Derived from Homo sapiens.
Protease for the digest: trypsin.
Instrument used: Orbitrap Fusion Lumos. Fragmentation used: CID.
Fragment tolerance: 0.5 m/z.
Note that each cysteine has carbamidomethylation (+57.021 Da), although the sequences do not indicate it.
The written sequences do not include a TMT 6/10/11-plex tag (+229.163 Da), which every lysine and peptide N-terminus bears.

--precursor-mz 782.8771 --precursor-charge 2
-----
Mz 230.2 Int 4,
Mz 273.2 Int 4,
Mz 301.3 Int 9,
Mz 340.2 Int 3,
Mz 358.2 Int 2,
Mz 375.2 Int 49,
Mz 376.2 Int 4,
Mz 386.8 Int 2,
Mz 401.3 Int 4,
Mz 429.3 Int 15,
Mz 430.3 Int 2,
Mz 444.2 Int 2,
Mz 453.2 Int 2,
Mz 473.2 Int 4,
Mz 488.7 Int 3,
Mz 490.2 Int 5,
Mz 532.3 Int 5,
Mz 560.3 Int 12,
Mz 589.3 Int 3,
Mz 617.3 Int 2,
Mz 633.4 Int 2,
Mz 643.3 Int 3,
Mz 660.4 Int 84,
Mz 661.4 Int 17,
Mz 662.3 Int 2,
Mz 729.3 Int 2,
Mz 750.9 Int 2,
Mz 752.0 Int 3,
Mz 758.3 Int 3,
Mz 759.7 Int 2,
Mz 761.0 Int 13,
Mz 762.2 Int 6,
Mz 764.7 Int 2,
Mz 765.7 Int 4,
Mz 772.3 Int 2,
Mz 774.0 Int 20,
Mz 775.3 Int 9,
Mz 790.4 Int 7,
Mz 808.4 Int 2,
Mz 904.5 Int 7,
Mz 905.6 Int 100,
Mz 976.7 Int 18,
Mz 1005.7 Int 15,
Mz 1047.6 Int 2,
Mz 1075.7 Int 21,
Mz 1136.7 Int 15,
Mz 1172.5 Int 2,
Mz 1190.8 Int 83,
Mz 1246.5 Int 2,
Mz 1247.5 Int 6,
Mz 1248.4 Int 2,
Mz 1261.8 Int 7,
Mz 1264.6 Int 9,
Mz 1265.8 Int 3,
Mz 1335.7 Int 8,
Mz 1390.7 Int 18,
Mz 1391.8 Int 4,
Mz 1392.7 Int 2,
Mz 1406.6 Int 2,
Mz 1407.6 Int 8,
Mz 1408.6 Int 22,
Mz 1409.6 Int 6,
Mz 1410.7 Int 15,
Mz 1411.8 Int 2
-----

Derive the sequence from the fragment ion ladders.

With a charge of 2+, the precursor at m/z 782.8771 amounts to 1563.740 Da as a neutral molecule.

y ions: C-terminus first, starting mass water plus a proton (19.018):
y? 375.2: +356.2 = a gap, left open
y? 490.2: +115.0 = D
y? 589.3: +99.1 = V
y? 660.4: +71.1 = A
y? 775.3: +114.9 = D
y? 904.5: +129.2 = E
y? 1005.7: +101.2 = T
y? 1136.7: +131.0 = M
y? 1264.6: +127.9 = Q
The last y ion falls 300.1 short of MH+, which corresponds to A with the terminal +229.16

b-ion series, N-terminus onward, starting at 1.007 (a proton):
b1 301.3: +300.3 = A with the terminal +229.16
b2 429.3: +128.0 = Q
b3 560.3: +131.0 = M
b5 790.4: +230.1 = a gap that fits D + D, or E + T, or M + V (order open)
b6 905.6: +115.2 = D
b7 976.7: +71.1 = A
b8 1075.7: +99.0 = V
b9 1190.8: +115.1 = D
b10 1261.8: +71.0 = A
b11 1390.7: +128.9 = E
Subtract the last b ion from the whole peptide (MH+, less water): 156.0 = R

Answer: the peptide is AQMTEDAVDAER, with calculated mass 1563.740 Da.

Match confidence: 0.99
Peak labels: 905.6 [b6], 660.4 [y6], 1190.8 [b9], 375.2 [y3], 1075.7 [b8], 774.0 [p-H2O++], 1390.7 [b11], 976.7 [b7], 1136.7 [y10], 1005.7 [y9], 429.3 [b2], 560.3 [b3], 301.3 [b1], 1264.6 [y11], 775.3 [y7], 790.4 [b5], 1261.8 [b10], 904.5 [y8], 1247.5 [y11-NH3], 490.2 [y4], 532.3 [a3], 401.3 [a2], 376.2 [y3 isotope], 1391.8 [b11 isotope], 273.2 [a1], 473.2 [y4-NH3], 589.3 [y5], 758.3 [y7-NH3], 1265.8 [y11 isotope], 1246.5 [y11-H2O], 358.2 [y3-NH3], 1248.4 [y11-NH3 isotope], 430.3 [b2 isotope]